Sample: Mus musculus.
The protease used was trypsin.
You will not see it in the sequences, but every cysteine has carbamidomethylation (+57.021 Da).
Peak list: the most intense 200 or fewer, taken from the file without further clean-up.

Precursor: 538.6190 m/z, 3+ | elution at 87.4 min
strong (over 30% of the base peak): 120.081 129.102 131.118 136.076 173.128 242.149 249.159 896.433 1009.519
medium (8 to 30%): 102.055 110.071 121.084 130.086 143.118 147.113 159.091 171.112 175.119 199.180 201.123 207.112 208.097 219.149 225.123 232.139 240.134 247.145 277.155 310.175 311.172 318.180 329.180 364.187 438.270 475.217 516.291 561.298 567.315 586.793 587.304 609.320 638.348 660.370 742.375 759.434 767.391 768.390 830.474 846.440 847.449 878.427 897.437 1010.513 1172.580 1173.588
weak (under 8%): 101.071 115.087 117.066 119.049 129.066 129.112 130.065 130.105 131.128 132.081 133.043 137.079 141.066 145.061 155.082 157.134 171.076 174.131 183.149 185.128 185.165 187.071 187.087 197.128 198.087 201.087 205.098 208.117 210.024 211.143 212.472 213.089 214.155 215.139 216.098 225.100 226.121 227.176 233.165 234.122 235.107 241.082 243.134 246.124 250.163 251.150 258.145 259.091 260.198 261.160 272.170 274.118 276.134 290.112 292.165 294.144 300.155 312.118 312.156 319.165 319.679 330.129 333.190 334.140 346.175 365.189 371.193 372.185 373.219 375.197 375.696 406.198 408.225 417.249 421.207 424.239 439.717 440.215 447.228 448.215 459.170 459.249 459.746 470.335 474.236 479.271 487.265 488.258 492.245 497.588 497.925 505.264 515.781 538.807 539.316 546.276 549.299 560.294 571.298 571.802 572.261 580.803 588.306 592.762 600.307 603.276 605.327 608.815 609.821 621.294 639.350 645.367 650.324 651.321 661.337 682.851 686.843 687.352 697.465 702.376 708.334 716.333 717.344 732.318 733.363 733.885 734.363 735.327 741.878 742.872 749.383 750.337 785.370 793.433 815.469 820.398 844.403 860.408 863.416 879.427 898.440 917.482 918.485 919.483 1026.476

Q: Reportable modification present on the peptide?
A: Negative.

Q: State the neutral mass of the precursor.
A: 1612.835 Da, calculated as (m/z − 1.00728) × 3.

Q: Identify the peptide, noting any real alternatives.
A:
1) LQSIYIEEAEKYK (very high, 99%)

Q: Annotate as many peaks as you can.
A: immonium Y at 136.076 | y7 at 896.433 | y1-H2O at 129.102 | b2 at 242.149 | y8 at 1009.519 | y9 at 1172.580 | y6 at 767.391 | y5 at 638.348 | y7 13C at 897.437 | immonium E at 102.055 | b2-NH3 at 225.123 | y1 at 147.113 | internal-SIY at 364.187 | y9²⁺ at 586.793 | y3 at 438.270 | b3-H2O at 311.172 | y9 13C at 1173.588 | y7-H2O at 878.427 | y1-NH3 at 130.086 | y2 at 310.175 | b3 at 329.180 | y4 at 567.315 | b7 at 847.449 | y6 13C at 768.390 | y12-H2O²⁺ 13C at 742.375 | y6-H2O at 749.383 | y12-H2O²⁺ 13C2 at 742.872 | immonium Y 13C at 137.079 | y6-H2O²⁺ at 375.197 | immonium Q at 101.071 | y12-H2O²⁺ at 741.878 | y8²⁺ at 505.264 | y7-H2O²⁺ at 439.717 | y2-H2O at 292.165 | internal-QSIY at 492.245 | y7-H2O 13C at 879.427 | internal-EEAE at 459.170 | y5 13C at 639.350 | internal-EEA-H2O at 312.118 | y7-H2O²⁺ 13C at 440.215 | internal-EEA at 330.129 | internal-YIE at 406.198 | y4-H2O at 549.299 | y7 13C2 at 898.440 | internal-SIY-H2O at 346.175 | b12²⁺ at 734.363 | b3-NH3 at 312.156 | internal-EKY at 421.207 | internal-SIY 13C at 365.189 | y5²⁺ at 319.679 | b5 at 605.327 | y6-H2O²⁺ 13C at 375.696 | a2 at 214.155

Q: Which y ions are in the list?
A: y1, y2, y3, y4, y5, y6, y7, y8 and y9.

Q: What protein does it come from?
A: Microtubule-associated tumor suppressor 1 homolog (Mtus1, Q5HZI1), residues 958 to 970.

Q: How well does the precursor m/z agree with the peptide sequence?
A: Expected m/z 538.6189; deviation +0.2 ppm.

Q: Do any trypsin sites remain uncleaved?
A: Missed cleavage count: 1; located after K11.